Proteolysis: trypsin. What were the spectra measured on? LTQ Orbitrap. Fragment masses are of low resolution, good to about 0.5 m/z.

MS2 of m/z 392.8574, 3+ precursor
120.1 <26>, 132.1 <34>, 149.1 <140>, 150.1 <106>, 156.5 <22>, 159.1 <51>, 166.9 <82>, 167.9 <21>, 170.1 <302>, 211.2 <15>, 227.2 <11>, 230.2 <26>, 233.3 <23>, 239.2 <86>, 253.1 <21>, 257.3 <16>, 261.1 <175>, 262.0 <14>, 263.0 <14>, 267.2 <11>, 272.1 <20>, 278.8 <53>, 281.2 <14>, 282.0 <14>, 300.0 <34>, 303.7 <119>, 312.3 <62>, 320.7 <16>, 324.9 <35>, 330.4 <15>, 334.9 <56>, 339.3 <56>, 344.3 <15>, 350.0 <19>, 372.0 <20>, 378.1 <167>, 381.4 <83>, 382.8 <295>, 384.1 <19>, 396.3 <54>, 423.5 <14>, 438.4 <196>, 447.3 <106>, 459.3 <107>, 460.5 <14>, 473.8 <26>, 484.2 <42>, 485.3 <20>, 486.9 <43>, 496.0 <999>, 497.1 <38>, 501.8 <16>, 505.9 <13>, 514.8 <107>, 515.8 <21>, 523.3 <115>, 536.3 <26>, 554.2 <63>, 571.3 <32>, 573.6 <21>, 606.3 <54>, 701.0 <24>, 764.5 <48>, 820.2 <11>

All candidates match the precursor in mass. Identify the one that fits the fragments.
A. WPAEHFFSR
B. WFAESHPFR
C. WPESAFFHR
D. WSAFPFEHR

Which one? C, WPESAFFHR.

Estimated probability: 0.99
Fragment ions: 496.0 [y_8++]; 382.8 [y_6++]; 438.4 [y_7-H2O++]; 303.7 [y_4++]; 459.3 [y_3+]; 447.3 [y_7++]; 312.3 [y_2+]; 339.3 [y_5++]; 606.3 [y_4+]; 764.5 [y_6+]; 571.3 [b_5+]; 120.1 [immonium F]; 230.2 [y_3++]